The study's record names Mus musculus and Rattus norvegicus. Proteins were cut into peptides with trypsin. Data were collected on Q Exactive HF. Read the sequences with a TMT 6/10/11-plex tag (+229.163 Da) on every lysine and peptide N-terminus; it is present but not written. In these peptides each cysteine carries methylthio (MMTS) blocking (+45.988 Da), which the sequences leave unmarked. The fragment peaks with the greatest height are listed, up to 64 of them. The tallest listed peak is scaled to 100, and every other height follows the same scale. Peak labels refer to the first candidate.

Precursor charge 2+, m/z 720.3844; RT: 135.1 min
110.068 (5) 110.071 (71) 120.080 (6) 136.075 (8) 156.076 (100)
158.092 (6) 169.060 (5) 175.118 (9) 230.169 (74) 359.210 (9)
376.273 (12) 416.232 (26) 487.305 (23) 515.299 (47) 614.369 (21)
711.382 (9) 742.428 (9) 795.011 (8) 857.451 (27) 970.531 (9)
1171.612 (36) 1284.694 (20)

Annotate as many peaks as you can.
imm(H) 110.071
y1 156.076
tag ion 230.169
b1 359.210
b2 416.232
a3 487.305
b3 515.299
b4 614.369
prec-H2O++ 711.382
b5 742.428
b6 857.451
b7 970.531
b10 1171.612
b11 1284.694

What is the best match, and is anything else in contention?
EGVVQDLSGGIH
Posterior probability: 99%

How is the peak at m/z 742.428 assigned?
Identity of m/z 742.428: b5 - the first 5 residues (EGVVQ), charge 1+.

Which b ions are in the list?
b1, b2, b3, b4, b5, b6, b7, b10 and b11.